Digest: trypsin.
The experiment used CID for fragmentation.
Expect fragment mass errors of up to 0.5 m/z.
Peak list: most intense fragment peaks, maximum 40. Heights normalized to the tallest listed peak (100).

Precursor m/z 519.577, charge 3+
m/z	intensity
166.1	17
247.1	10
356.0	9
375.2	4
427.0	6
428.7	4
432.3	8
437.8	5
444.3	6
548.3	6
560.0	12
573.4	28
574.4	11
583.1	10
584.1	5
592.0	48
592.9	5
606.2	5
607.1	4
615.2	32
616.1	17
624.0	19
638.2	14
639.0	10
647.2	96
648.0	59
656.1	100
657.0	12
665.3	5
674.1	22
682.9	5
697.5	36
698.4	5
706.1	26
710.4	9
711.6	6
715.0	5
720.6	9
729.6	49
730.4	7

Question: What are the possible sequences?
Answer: VM[Oxidation]QSM[Oxidation]THHPLTDK
Confidence in the match: 99%

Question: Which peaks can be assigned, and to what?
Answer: 573.4 is y5 | 548.3 is y9²⁺ | 592.0 is y10²⁺ +S | 656.1 is y11²⁺ +Q | 729.6 is y12²⁺ +M[Oxidation] | 247.1 is b2 +VM[Oxidation] | 375.2 is b3 +Q | 706.1 is b12²⁺ | 720.6 is y12-H2O²⁺ | 444.3 is b4-H2O | 356.0 is y6²⁺ or b6²⁺ | 710.4 is y6 or b6 | 574.4 is y5+i

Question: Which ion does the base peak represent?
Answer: The ion at m/z 656.1 is y11²⁺, corresponding to the last 11 residues (QSMTHHPLTDK), charge 2+.

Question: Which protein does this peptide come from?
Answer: Probable transaldolase (tal, Q6MRM6, Bdellovibrio bacteriovorus), residues 188 to 200.

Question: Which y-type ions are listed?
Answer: y5, y9, y10, y11 and y12.